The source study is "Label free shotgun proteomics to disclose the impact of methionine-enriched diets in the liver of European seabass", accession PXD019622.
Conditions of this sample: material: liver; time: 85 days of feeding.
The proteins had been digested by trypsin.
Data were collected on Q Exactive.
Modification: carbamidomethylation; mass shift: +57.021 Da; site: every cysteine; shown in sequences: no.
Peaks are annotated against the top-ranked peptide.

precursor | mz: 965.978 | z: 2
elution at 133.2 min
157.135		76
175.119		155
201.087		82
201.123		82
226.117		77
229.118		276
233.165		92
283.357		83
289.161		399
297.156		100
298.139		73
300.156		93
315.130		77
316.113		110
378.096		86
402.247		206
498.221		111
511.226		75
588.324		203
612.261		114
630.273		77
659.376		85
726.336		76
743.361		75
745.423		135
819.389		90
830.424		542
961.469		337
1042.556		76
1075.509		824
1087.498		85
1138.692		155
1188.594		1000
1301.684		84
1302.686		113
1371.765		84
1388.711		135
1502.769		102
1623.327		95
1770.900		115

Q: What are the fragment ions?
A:
ion	m/z
y1	175.119
y3	289.161
y4	402.247
y5	588.324
y8	830.424
y9	961.469
y10	1075.509
y11	1188.594
y12	1301.684
y13	1388.711
b2	229.118
b3	300.156
b6	630.273
b7	743.361
b6-H2O	612.261
b7-NH3	726.336
a2	201.123
AE internal	201.087
AEN internal	315.130
DAE internal	316.113
y12 iso1	1302.686

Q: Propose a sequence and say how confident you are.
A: LDAENSIINMGGQWLGGR 99%

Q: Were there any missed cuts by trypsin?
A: Zero.

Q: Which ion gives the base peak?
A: The signal at m/z 1188.594 is annotated y11: the last 11 residues (INMGGQWLGGR), charge 1+.